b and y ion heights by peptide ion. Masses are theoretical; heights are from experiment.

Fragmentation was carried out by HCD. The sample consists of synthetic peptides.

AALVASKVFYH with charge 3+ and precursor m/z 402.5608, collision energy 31
143.081 28 b2
156.077 100 y1
256.166 9 b3
283.142 2 y4^2
319.140 25 y2
321.203 10 b7^2
347.190 8 y5^2
390.706 15 y6^2
426.224 40 y7^2
466.208 24 y3
475.758 31 y8^2
532.300 8 y9^2
565.277 22 y4
567.819 3 y10^2
693.372 9 y5
780.404 17 y6
851.441 28 y7
950.509 7 y8

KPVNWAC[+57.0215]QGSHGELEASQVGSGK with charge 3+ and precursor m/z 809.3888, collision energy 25
147.113 7 y1
204.134 36 y2
226.155 29 b2
291.166 21 y3
325.223 21 b3
348.188 79 y4
447.256 29 y5
633.296 93 b11^2
649.820 50 y13^2
661.807 57 b12^2
662.347 29 y7
693.336 29 y14^2
726.328 93 b13^2
733.384 57 y8
782.870 64 b14^2
847.391 71 b15^2
862.427 64 y9
882.910 43 b16^2
901.410 36 y18^2
926.426 36 b17^2
975.511 64 y10
990.455 43 b18^2
994.450 36 y19^2
1039.989 36 b19^2
1041.493 29 b9
1051.471 50 y20^2
1068.500 21 b20^2
1101.006 64 y21^2
1112.016 36 b21^2
1128.526 29 b10
1149.532 100 y22^2
1161.575 71 y12

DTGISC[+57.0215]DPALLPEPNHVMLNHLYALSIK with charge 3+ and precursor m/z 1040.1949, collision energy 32
147.113 15 y1
217.082 18 b2
274.103 79 b3
347.229 18 y3
387.187 27 b4
460.313 12 y4
474.219 18 b5
531.350 18 y5
634.250 6 b6
694.413 24 y6
749.277 9 b7
769.929 6 y13^2
807.497 9 y7
875.477 67 y15^2
917.367 9 b9
939.998 6 y16^2
944.556 6 y8
988.525 100 y17^2
1030.451 9 b10
1045.067 48 y18^2
1058.599 15 y9
1101.609 12 y19^2
1137.127 6 y20^2
1143.535 6 b11
1171.683 12 y10
1185.654 76 y21^2
1243.167 12 y22^2
1302.724 24 y11
1323.182 6 y23^2
1366.699 21 y24^2
1401.792 9 y12
1538.851 3 y13
1749.947 15 y15
1976.042 18 y17

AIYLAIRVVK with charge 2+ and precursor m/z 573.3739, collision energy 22
147.113 32 y1
185.128 29 b2
246.181 12 y2
343.240 3 y6^2
345.250 6 y3
348.192 42 b3
399.782 5 y7^2
401.253 19 b7^2
450.787 10 b8^2
461.276 13 b4
481.313 100 y8^2
501.351 9 y4
532.313 11 b5
537.855 7 y9^2
614.435 28 y5
645.397 3 b6
685.472 43 y6
798.556 32 y7
801.498 10 b7
900.567 21 b8
961.619 41 y8
999.635 37 b9

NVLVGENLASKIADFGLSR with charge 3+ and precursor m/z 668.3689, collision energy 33
175.119 13 y1
214.119 81 b2
262.151 3 y2
327.203 53 b3
426.271 6 b4
432.257 11 y4
579.325 57 y5
582.822 4 y11^2
639.364 7 y12^2
694.352 14 y6
696.386 21 y13^2
760.907 7 y14^2
765.389 45 y7
789.418 89 y15^2
838.952 90 y16^2
839.462 65 b8
878.473 48 y8
895.494 100 y17^2
1006.568 19 y9
1093.600 44 y10
1164.637 39 y11
1277.721 6 y12
1391.764 3 y13

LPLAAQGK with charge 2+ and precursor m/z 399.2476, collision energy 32
147.113 4 y1
204.134 17 y2
211.144 35 b2
324.228 2 b3
332.193 14 y3
342.706 100 y7^2
403.230 25 y4
474.267 98 y5
587.351 83 y6
684.404 38 y7

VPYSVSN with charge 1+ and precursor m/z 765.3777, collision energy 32
197.128 66 b2
220.093 34 y2
319.161 9 y3
360.192 37 b3
447.224 100 b4
546.292 29 b5
633.324 13 b6
666.309 54 y6

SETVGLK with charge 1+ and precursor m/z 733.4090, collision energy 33
147.113 30 y1
217.082 31 b2
260.197 22 y2
317.218 100 y3
318.130 49 b3
416.287 37 y4
417.198 3 b4
474.219 25 b5
517.334 40 y5
587.304 6 b6
646.377 4 y6

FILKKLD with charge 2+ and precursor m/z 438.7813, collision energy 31
134.045 7 y1
247.129 6 y2
261.160 31 b2
308.705 9 y5^2
365.247 22 y6^2
372.263 5 b6^2
374.244 2 b3
375.224 68 y3
503.319 41 y4
616.403 100 y5
630.434 3 b5
729.487 13 y6
743.518 4 b6